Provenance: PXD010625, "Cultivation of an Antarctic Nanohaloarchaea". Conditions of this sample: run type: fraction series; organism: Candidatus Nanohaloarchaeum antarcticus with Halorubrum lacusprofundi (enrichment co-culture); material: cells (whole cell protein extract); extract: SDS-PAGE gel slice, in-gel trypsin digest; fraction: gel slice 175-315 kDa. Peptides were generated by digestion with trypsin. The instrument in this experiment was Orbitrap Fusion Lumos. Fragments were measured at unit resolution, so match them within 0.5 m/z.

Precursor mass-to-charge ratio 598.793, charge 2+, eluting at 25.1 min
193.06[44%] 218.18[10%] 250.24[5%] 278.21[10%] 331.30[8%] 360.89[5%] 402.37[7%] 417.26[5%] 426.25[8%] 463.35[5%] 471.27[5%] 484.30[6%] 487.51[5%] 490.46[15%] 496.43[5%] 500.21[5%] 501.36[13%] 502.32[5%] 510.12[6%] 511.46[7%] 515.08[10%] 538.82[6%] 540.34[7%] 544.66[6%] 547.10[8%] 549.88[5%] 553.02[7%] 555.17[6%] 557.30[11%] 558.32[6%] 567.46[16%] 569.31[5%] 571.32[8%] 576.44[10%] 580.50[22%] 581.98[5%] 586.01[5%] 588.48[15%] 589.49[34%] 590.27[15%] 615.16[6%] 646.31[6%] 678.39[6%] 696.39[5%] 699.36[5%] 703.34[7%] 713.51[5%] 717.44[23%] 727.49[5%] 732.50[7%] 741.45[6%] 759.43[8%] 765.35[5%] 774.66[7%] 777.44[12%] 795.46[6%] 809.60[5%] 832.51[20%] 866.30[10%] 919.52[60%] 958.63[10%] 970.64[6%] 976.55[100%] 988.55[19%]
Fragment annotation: 193.06 [a1], 218.18 [y2], 250.24 [a2], 278.21 [b2], 331.30 [y3], 402.37 [y4], 501.36 [y5], 502.32 [y5 isotope], 588.48 [y6], 589.49 [prec-H2O++], 696.39 [b6], 699.36 [y7-H2O], 717.44 [y7], 777.44 [b7-H2O], 795.46 [b7], 832.51 [y8], 866.30 [b8], 919.52 [y9], 976.55 [y10]
Rank 1: [Carbamidomethyl]-YGSDESVAIAK
Confidence in the match: 70%
Alternatives: other [30%]
Measured neutral mass: 1195.571 Da